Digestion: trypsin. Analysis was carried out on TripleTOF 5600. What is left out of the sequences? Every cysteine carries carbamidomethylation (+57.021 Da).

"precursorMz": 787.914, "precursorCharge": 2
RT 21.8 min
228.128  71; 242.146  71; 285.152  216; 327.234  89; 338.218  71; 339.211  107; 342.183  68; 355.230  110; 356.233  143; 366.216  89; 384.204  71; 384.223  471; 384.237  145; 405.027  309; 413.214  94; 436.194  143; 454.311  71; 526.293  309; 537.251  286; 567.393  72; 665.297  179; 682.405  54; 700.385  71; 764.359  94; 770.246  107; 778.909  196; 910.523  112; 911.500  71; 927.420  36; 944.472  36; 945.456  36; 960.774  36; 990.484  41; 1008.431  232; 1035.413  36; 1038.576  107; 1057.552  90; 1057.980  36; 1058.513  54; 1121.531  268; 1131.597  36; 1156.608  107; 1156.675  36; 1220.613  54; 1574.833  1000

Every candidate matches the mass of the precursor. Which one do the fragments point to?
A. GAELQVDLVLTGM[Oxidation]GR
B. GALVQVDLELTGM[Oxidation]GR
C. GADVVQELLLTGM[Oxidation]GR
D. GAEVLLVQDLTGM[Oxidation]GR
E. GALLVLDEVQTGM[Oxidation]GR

E

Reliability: firm
Peak labels:
242.146: b3
327.234: a4
355.230: b4
436.194: y4
454.311: b5
537.251: y5
567.393: b6
665.297: y6
682.405: b7
764.359: y7
778.909: precursor-H2O++
910.523: b9
1008.431: y9
1038.576: b10
1121.531: y10
1220.613: y11